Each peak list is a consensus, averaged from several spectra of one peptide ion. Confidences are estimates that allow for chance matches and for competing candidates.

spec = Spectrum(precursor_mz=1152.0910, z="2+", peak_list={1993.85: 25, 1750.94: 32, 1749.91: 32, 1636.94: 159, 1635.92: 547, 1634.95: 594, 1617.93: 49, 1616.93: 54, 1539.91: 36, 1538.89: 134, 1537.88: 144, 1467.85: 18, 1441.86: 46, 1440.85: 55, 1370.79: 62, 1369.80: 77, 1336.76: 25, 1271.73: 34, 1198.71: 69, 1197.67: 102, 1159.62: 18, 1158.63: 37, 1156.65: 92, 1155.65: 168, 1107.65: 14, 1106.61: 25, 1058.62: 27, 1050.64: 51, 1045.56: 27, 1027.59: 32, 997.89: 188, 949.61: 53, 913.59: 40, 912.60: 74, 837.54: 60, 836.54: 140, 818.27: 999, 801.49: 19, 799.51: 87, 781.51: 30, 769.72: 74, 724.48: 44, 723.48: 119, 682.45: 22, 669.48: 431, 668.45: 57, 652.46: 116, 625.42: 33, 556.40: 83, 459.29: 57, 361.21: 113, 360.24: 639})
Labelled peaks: 652.46 (y5); 723.48 (y6); 836.54 (y7); 949.61 (y8); 1050.64 (y9); 1197.67 (y10); 1369.80 (y12); 1440.85 (y13); 1537.88 (y14); 769.72 (y14^2); 1634.95 (y15); 818.27 (y15^2); 1749.91 (y16); 997.89 (y18^2); 669.48 (b6); 1106.61 (b11); 1467.85 (b14); 1616.93 (y15-18); 1336.76 (b13-18); 724.48 (y6 isotope); 837.54 (y7 isotope); 1107.65 (b11 isotope); 1198.71 (y10 isotope); 1370.79 (y12 isotope); 1441.86 (y13 isotope); 1538.89 (y14 isotope); 1635.92 (y15 isotope); 1750.94 (y16 isotope)
Assignment: IPVPFDPPAGDFTILAGDWFK
Estimated probability: 99%
PTMs: none | Molecular formula: C113H159N23O29 | Bonds covered: 12 of 20

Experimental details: Organism of origin: Zea mays. For these spectra the fragmentation method was HCD. Low-resolution MS/MS; allow 0.5 m/z on fragment masses.